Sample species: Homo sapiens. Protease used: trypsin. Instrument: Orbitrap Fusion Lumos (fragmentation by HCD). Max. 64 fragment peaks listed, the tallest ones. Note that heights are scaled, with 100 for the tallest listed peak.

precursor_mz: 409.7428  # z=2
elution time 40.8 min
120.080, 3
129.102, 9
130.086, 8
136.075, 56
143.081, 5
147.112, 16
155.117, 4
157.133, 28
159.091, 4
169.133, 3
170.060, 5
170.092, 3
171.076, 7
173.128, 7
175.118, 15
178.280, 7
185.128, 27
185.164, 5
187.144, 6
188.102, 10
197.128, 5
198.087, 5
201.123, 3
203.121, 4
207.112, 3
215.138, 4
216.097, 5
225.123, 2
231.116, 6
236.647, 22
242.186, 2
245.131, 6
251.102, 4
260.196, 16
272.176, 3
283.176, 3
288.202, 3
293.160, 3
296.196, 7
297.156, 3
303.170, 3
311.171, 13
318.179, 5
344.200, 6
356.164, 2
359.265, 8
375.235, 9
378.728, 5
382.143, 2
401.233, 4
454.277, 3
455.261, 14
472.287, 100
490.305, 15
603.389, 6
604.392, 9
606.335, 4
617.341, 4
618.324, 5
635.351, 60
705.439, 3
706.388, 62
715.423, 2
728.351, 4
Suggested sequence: NTLMVIK
Estimated confidence: firm
Chemical formula: C36H67N9O10S; Error: -2.6 ppm; Backbone bonds with an ion: 5 of 6; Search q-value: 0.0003; Source protein: tRNA (32-2'-O)-methyltransferase regulator THADA (THADA, Q6YHU6); Taxon: Homo sapiens; Order not fixed by the main ion series: N1-T2
Annotation:
y1: 147.11
y2: 260.20
y3: 359.27
y4: 490.31
y5: 603.39
b2: 216.10
y1-H2O: 129.10
y1-NH3: 130.09
y2-H2O: 242.19
b2-H2O: 198.09
b3-H2O: 311.17
a2: 188.10
precursor-NH3++: 401.23